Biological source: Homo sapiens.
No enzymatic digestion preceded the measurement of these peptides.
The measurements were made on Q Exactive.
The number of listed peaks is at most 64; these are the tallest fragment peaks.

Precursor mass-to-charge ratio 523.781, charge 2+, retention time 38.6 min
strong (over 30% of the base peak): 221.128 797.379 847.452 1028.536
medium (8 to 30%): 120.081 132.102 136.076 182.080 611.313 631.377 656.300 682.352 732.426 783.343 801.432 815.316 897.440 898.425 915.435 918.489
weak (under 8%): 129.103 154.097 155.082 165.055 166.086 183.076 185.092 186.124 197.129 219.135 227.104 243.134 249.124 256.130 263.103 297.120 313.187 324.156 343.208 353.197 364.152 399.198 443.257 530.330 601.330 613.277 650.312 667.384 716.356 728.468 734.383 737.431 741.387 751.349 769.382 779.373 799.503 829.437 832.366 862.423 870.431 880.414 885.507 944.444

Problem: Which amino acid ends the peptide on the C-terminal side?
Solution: Leucine or isoleucine, L/I.

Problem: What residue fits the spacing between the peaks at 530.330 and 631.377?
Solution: The residue mass of threonine (T) is 101.048, which matches the gap of 101.047.

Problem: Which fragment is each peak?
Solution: y1+ +L = 132.10 | y4+ +RLE = 530.33 | y5+ +T = 631.38 | y6+ +T = 732.43 | y7+ +D = 847.45 | y8+ +A = 918.49 | y2-H2O+ = 243.13 | y7-H2O+ = 829.44 | b2-NH3+ = 183.08 | b3-H2O+ = 297.12 | b6-NH3+ = 656.30 | b7-NH3+ = 769.38 | b8-H2O+ = 897.44 | b8-NH3+ = 898.43

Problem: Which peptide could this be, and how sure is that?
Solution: QADTTRLEL (prob. 99%)

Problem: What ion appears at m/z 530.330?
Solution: m/z 530.330 is labelled y4+, which refers to the last 4 residues (RLEL), charge 1+.

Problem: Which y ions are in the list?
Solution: y1, y4, y5, y6, y7 and y8.